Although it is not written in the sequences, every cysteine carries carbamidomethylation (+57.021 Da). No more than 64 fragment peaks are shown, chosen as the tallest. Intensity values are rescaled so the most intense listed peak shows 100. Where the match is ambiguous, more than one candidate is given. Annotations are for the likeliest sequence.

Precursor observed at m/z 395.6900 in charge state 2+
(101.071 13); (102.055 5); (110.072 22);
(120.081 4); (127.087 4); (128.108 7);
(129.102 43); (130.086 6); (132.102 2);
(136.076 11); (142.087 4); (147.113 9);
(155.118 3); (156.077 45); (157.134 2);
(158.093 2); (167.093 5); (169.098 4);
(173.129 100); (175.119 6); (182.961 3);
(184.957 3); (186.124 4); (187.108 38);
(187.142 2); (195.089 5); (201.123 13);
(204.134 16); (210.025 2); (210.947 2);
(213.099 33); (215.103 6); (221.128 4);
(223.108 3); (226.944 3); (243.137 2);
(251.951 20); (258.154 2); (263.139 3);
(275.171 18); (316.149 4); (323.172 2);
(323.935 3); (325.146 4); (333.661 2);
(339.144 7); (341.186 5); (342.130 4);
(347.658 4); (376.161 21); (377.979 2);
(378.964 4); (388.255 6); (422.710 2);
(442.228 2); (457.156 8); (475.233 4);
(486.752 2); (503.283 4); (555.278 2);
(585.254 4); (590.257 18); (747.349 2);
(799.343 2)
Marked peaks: y_1 156.077; y_2 213.099; y_3 376.161; y_4 475.233; y_5 590.257; b_2 201.123; b_3 316.149; y_2-H2O 195.089; a_2 173.129; VD-CO internal 187.108; VD internal 215.103; VY internal 263.139; immonium H 110.072; immonium Y 136.076
Putative peptide: TVDVYGH
Certainty: strong
Modified residues: none | Theoretical neutral mass: 789.3657 Da | Precursor mass error: -0.3 ppm | Intensity explained: 54% | Bonds covered: 5 of 6 | Termini: one end was not made by the enzyme | Order not shown by the fragments: T1-V2

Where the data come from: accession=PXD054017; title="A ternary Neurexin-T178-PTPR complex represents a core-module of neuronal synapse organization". The study covers Mus musculus and Rattus norvegicus. The sample: genotype: T178B knockdown (shRNA); treatment: affinity purification with anti-PTPRS; method: Q Exactive HF-X, HCD top25. Digestion protease: trypsin.